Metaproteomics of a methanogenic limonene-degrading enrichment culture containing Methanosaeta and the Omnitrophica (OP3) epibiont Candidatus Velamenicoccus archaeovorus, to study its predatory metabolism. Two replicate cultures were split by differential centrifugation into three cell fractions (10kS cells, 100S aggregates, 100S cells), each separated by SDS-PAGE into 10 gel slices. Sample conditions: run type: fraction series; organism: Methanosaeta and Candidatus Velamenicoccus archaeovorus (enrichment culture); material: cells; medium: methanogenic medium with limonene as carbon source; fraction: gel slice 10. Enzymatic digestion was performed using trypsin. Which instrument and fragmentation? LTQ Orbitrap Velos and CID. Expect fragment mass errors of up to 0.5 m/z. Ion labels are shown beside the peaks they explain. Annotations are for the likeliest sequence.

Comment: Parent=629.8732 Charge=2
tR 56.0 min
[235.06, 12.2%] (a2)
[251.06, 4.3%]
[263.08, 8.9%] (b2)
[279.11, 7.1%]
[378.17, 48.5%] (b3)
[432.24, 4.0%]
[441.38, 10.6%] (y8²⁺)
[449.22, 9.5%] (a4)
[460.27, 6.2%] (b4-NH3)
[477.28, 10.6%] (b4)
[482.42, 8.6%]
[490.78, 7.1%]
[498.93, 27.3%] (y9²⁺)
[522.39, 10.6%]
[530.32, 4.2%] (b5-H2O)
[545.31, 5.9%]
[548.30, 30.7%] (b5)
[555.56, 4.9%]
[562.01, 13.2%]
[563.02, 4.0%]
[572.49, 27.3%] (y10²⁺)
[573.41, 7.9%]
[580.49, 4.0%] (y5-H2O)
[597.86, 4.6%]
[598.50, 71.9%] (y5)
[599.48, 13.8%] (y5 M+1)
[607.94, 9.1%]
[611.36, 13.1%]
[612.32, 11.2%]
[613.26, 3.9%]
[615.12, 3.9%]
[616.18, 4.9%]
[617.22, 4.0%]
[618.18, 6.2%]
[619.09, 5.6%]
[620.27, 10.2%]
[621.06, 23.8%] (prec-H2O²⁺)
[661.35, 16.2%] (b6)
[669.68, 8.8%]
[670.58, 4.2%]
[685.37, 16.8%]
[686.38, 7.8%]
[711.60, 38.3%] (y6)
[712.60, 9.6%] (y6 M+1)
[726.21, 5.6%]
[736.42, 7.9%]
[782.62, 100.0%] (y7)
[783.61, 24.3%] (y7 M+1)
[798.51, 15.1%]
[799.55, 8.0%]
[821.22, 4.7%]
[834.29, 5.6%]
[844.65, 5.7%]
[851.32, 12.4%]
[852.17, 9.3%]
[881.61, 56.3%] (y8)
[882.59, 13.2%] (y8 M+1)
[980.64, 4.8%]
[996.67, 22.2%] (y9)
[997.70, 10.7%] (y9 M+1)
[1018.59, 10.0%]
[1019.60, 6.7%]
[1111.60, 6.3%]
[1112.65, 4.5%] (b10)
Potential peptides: {"DFDVAIPIIKK": 0.99}
Precursor error: -1.1 ppm; Share of listed intensity explained: 67%; Bond coverage: 7 of 10; Precursor neutral mass: 1257.732 Da; Stretches of unproven order: P7-K10